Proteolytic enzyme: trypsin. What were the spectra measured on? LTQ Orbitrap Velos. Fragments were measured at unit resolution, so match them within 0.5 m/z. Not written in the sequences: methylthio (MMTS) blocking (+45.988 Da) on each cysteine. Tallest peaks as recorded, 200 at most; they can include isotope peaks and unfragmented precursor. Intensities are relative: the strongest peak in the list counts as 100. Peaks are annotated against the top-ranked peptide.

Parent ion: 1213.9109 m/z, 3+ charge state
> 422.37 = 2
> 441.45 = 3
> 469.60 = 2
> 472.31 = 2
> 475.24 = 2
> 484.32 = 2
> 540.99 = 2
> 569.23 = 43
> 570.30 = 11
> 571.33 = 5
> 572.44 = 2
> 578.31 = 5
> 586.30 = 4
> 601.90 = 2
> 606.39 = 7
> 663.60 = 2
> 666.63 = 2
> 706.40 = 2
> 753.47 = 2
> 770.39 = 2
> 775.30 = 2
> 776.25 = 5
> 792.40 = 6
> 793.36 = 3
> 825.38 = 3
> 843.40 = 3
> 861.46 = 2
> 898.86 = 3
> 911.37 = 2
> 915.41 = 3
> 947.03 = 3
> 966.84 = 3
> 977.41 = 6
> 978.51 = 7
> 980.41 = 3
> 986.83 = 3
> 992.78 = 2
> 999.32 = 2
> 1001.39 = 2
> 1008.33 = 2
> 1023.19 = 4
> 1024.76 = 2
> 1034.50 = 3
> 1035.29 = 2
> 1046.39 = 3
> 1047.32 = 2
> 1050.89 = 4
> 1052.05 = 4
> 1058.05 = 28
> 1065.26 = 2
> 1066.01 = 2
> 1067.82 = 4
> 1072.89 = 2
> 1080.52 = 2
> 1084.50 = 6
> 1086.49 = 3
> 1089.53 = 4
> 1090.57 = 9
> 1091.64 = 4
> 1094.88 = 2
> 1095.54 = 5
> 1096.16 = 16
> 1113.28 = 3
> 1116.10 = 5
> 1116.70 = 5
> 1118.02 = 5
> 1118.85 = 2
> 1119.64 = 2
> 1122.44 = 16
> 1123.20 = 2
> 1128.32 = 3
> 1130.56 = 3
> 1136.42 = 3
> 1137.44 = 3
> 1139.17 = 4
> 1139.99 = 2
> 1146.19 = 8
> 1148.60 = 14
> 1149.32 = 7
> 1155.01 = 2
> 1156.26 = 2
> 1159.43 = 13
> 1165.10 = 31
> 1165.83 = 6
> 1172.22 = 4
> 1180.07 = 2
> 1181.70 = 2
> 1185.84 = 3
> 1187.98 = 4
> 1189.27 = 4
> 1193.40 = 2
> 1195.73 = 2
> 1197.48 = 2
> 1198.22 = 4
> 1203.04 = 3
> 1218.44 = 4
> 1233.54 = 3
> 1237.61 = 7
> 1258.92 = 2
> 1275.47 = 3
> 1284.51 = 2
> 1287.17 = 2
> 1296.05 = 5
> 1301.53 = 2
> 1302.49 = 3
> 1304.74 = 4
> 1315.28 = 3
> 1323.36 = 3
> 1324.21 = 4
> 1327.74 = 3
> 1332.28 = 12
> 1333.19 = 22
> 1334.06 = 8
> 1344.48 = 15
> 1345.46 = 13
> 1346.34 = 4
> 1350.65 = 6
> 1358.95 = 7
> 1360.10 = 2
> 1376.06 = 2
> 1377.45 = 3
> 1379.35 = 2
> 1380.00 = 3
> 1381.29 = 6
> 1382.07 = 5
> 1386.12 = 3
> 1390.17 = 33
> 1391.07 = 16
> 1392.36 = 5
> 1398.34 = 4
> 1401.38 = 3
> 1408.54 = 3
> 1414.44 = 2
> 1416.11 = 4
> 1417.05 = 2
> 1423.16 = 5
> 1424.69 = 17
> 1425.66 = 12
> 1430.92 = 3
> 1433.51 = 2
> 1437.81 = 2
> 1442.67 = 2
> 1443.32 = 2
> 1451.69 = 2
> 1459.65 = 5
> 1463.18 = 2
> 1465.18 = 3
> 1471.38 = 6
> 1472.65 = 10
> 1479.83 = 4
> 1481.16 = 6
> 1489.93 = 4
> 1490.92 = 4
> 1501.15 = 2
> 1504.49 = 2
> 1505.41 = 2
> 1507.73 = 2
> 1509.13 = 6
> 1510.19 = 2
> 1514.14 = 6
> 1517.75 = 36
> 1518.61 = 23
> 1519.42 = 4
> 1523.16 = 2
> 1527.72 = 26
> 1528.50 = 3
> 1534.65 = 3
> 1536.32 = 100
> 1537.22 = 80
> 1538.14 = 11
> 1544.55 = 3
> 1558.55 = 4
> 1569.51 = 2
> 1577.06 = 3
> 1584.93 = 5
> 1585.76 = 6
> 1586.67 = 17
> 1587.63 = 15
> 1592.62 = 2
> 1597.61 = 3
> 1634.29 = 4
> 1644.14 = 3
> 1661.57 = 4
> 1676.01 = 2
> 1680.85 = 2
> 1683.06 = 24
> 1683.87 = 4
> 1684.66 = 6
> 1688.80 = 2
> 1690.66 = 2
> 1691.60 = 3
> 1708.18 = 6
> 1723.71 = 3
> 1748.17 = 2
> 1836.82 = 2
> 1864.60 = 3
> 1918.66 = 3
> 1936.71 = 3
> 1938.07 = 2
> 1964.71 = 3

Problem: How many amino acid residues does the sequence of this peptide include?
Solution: 33 residues long.

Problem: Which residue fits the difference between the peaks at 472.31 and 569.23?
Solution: The two peaks differ by 96.92; this matches proline (P), residue mass 97.05.

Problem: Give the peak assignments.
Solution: 472.31 is y4, 569.23 is y5 +P, 861.46 is y7 +YE, 1344.48 is y11, 1459.65 is y12 +D, 1146.19 is y20^2+, 1332.28 is y24^2+, 1424.69 is y26^2+ +GQ, 1517.75 is y28^2+ +GE, 1586.67 is y29^2+ +H, 1058.05 is y29^3+, 606.39 is b5, 792.40 is b7 +GE, 1034.50 is b10 +GQG, 1680.85 is b16, 1148.60 is b22^2+, 1390.17 is b26^2+, 1536.32 is b28^2+ +YE, 1683.06 is b31^2+ +PPV, 1122.44 is b31^3+, 1165.10 is b32^3+ +Q, 570.30 is y5 M+1, 793.36 is b7 M+1, 1345.46 is y11 M+1

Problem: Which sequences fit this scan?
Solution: LLELHGEGQGTTITTESGEKVDRPDDYEPPVQE
Estimated confidence: 0.99

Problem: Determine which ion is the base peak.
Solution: The ion b28^2+ accounts for m/z 1536.32: the first 28 residues (LLELHGEGQGTTITTESGEKVDRPDDYE), charge 2+.

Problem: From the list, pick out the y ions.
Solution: y4, y5, y7, y11, y12, y20, y24, y26, y28 and y29.

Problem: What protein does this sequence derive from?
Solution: Small ribosomal subunit protein eS1 (BEMITA_LOCUS1929, A0A9P0EZI5), residues 231 to 263; the same sequence is also encoded elsewhere (other genes: 1).

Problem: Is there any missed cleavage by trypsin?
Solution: 1: after K20.